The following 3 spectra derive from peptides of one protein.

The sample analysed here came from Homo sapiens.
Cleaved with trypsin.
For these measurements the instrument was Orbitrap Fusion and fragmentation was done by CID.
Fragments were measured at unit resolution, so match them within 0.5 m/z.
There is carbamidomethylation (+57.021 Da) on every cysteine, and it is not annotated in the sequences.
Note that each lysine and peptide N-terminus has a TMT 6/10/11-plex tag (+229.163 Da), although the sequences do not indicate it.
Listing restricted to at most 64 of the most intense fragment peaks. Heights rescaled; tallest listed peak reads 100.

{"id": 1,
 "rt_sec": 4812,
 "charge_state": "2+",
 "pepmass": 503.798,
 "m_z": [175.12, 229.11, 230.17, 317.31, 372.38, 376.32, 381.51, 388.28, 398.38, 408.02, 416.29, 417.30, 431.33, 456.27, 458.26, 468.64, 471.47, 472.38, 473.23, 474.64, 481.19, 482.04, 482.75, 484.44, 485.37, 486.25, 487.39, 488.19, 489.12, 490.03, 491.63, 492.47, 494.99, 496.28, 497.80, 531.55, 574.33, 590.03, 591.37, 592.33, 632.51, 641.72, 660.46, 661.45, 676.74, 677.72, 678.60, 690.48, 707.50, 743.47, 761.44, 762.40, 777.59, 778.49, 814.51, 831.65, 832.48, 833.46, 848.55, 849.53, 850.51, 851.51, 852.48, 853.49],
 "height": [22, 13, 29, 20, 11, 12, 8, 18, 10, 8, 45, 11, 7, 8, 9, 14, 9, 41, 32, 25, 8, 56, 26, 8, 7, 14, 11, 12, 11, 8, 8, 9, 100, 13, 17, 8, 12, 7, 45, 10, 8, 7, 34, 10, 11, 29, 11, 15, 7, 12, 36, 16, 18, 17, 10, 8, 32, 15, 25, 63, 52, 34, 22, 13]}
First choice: SVPFTAR
Match confidence: 0.98
Next best: none
Peak annotations:
| m/z | ion |
|---|---|
| 175.12 | y1 |
| 229.11 | y2-NH3 |
| 317.31 | b1 |
| 388.28 | a2 |
| 416.29 | b2 |
| 417.30 | b2+i |
| 494.99 | p-H2O^2 |
| 574.33 | y5-NH3 |
| 591.37 | y5 |
| 592.33 | y5+i |
| 660.46 | b4 |
| 661.45 | b4+i |
| 690.48 | y6 |
| 743.47 | b5-H2O |
| 761.44 | b5 |
| 762.40 | b5+i |
| 814.51 | b6-H2O |
| 832.48 | b6 |
| 833.46 | b6+i |

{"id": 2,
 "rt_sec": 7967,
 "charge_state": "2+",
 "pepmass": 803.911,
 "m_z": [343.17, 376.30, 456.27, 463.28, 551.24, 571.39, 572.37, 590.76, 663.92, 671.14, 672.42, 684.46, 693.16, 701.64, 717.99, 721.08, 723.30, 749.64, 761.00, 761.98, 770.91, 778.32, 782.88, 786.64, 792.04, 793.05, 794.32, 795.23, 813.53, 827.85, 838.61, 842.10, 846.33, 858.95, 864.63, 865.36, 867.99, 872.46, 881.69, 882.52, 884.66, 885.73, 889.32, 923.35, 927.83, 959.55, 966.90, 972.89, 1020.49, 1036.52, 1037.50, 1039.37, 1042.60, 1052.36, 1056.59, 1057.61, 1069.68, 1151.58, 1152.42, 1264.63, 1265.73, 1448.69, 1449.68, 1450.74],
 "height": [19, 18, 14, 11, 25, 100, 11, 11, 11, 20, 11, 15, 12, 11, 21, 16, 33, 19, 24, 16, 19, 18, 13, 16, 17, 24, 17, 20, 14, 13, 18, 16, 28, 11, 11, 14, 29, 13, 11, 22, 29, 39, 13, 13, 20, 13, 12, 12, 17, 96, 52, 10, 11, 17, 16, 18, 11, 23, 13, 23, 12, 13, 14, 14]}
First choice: LLDLENENMMR
Match confidence: 0.99
Next best: none
Peak annotations:
| m/z | ion |
|---|---|
| 343.17 | b1 |
| 456.27 | b2 |
| 551.24 | y4 |
| 571.39 | b3 |
| 572.37 | b3+i |
| 684.46 | b4 |
| 794.32 | y6 |
| 795.23 | p-H2O^2 |
| 813.53 | b5 |
| 923.35 | y7 |
| 1036.52 | y8 |
| 1037.50 | y8+i |
| 1056.59 | b7 |
| 1151.58 | y9 |
| 1152.42 | y9+i |
| 1264.63 | y10 |
| 1265.73 | y10+i |

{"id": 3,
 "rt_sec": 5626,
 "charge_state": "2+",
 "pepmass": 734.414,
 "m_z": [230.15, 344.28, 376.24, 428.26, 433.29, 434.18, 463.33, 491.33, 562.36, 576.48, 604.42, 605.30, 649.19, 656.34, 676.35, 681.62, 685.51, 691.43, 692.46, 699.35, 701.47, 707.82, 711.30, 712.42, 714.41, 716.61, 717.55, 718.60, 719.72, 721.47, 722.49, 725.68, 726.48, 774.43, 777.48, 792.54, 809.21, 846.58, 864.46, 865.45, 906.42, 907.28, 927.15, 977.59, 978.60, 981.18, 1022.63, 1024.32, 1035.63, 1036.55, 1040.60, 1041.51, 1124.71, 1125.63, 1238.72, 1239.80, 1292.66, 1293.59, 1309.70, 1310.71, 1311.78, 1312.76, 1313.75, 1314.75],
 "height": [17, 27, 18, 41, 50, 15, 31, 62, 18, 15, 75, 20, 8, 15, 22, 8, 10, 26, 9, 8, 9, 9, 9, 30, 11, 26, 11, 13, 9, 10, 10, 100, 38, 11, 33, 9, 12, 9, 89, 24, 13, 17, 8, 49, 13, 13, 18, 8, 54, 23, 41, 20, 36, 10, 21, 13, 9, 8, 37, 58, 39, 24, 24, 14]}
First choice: NFLSTNEGK
Match confidence: 0.99
Next best: none
Peak annotations:
| m/z | ion |
|---|---|
| 344.28 | b1 |
| 376.24 | y1 |
| 433.29 | y2 |
| 434.18 | y2+i |
| 463.33 | a2 |
| 491.33 | b2 |
| 562.36 | y3 |
| 576.48 | a3 |
| 604.42 | b3 |
| 605.30 | b3+i |
| 676.35 | y4 |
| 691.43 | b4 |
| 692.46 | b4+i |
| 725.68 | p-H2O^2 |
| 774.43 | b5-H2O |
| 777.48 | y5 |
| 792.54 | b5 |
| 864.46 | y6 |
| 865.45 | y6+i |
| 906.42 | b6 |
| 977.59 | y7 |
| 978.60 | y7+i |
| 1035.63 | b7 |
| 1036.55 | b7+i |
| 1124.71 | y8 |
| 1125.63 | y8+i |

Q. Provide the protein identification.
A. Formin-like protein 3 (FMNL3, Q8IVF7).

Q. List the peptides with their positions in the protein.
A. LLDLENENMMR (412-422), NFLSTNEGK (872-880), SVPFTAR (1002-1008).

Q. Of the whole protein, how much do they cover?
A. They cover 27 of 1028 residues (3%).